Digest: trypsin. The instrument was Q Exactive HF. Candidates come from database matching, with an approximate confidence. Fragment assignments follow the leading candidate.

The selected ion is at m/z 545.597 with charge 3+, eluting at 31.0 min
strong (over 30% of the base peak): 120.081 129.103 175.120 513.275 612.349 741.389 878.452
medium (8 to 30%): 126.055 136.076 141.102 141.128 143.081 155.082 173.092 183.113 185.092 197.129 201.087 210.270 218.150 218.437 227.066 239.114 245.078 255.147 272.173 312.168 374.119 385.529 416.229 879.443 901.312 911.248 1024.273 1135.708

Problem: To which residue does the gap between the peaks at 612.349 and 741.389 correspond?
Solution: The spacing comes out at 129.040. That corresponds to glutamate (E), residue mass 129.043.

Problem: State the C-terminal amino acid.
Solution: Arginine (R).

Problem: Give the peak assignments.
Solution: 175.12: y1 | 272.17: y2 | 416.23: y4 | 513.28: y5 | 612.35: y6 | 741.39: y7 | 878.45: y8 | 143.08: b2 | 255.15: y2-NH3 | 312.17: y3-NH3 | 155.08: int. GP | 173.09: int. AE-CO | 185.09: int. PS | 197.13: int. VP | 201.09: int. AE | 227.07: int. ED-H2O | 245.08: int. ED | 374.12: int. EDE

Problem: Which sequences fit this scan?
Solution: AAEDEIQHEVPSGPR - 0.99

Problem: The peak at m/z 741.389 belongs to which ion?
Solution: Peak at m/z 741.389, assigned y7: the last 7 residues (EVPSGPR), charge 1+.

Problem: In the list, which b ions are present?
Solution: b2.

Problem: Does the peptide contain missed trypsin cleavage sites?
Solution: No, none.

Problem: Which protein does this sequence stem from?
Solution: Sorting nexin MVP1 (ALT_3374, A0AAN4T9E5, Aspergillus lentulus), residues 276 to 290; it is shared, with other genes numbering 1.